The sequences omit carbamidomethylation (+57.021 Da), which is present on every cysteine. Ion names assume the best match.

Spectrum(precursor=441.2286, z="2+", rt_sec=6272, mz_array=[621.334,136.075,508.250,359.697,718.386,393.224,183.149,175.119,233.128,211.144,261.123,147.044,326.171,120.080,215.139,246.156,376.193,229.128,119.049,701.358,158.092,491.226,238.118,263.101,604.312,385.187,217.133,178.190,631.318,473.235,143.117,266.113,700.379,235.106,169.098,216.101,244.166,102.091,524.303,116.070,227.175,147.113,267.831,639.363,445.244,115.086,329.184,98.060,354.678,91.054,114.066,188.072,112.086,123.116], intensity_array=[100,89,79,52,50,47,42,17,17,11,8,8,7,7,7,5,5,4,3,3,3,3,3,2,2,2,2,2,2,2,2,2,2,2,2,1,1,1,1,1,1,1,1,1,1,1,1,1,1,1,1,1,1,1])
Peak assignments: 175.119: y1 +R, 246.156: y2 +A, 393.224: y3 +F, 508.250: y4 +D, 621.334: y5 +L, 718.386: y6 +P, 359.697: y6^2+, 261.123: b2 +YP, 158.092: y1-NH3, 229.128: y2-NH3, 376.193: y3-NH3, 491.226: y4-NH3, 604.312: y5-NH3, 700.379: y6-H2O, 701.358: y6-NH3, 233.128: a2, 183.149: internal PL-CO, 211.144: internal PL, 235.106: internal DF-CO, 263.101: internal DF, 326.171: internal PLD, 473.235: internal PLDF, 112.086: Imm-R-NH3, 120.080: Imm-F, 136.075: Imm-Y
ID: YPLDFAR
Conf.: very strong, 99%
Could also be: none
Modifications: none
Molecular formula: C42H60N10O11
Monoisotopic mass: 880.4443 Da
Mass error: -1.9 ppm
Backbone bonds with an ion: 6 of 6
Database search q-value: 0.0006
Cleavage: one end was not made by the enzyme
Order not shown by the fragments: none

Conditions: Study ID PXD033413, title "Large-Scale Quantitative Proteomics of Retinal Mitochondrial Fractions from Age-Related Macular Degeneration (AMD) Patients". Source organism: Homo sapiens. Recorded for this sample: material: retinal pigment epithelium, organelle-enriched fraction; clinical group: early AMD (Minnesota Grading System stage 2). Enzyme: trypsin. Instrument of acquisition: Orbitrap Fusion Lumos.